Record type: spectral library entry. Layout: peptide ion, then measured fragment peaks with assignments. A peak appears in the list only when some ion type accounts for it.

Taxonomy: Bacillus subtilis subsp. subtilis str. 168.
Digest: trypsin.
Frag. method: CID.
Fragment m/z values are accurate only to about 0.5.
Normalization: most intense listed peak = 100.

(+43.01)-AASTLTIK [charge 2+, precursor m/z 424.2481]
[147.1, 2][y1] [186.1, 5][b2] [273.1, 4][b3] [356.1, 3][b4-H2O] [361.3, 5][y3]
[415.2, 100][precursor-H2O²⁺] [474.3, 7][y4] [575.4, 9][y5] [588.4, 3][b6] [662.4, 20][y6]
[683.3, 4][b7-H2O] [733.4, 21][y7]
How sure: good, 85%

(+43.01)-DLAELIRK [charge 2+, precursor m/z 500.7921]
[272.1, 22][b2] [303.2, 16][y2] [343.1, 20][b3] [365.2, 21][y6²⁺] [416.3, 27][y3]
[421.9, 100][y7²⁺] [472.2, 18][b4] [491.6, 67][precursor-H2O²⁺] [529.4, 41][y4] [585.3, 14][b5]
[658.5, 71][y5] [659.5, 21][y5 isotope] [729.5, 33][y6] [854.5, 15][b7]
How sure: good, 85%